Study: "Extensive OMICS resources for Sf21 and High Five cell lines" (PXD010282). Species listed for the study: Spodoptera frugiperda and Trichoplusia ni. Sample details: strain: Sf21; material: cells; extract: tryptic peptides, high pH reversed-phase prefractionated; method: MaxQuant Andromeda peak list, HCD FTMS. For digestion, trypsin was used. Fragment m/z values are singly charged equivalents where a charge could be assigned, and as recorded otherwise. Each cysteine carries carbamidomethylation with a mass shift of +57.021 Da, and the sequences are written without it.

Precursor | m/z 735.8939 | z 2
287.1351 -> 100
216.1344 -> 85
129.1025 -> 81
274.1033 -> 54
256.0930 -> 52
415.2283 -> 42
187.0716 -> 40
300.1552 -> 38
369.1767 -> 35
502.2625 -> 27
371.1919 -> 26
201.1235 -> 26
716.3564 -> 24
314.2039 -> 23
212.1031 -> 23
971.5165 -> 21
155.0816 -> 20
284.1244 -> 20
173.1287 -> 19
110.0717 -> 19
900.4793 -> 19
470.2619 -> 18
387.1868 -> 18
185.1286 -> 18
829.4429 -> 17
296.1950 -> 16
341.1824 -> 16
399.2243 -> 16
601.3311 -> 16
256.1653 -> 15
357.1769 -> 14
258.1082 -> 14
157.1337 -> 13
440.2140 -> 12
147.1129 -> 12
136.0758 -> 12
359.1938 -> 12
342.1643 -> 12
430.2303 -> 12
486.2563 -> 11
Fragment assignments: 287.1351 y3, 216.1344 SK internal, 274.1033 b3, 256.0930 b3-H2O, 415.2283 y4, 187.0716 b2, 300.1552 AID internal, 369.1767 b4-H2O, 502.2625 y5, 371.1919 AAID internal, 201.1235 SL internal, 716.3564 y7, 971.5165 y10, 155.0816 PG internal, 173.1287 SL-CO internal, 900.4793 y9, 387.1868 b4, 185.1286 LA internal, 829.4429 y8, 399.2243 AIDV internal, 601.3311 y6, 256.1653 LAA internal, 157.1337 LA-CO internal, 359.1938 a4, 430.2303 DVSK internal
Peptide: GESLLAAIDVSKPGN
Confidence: high
Next best: n/a
Chemical formula: C63H107N17O23
Mass error: +0.5 ppm
Intensity explained: 72%
Bonds covered: 11 of 14
Order taken from the database: G1-E2, P13-N15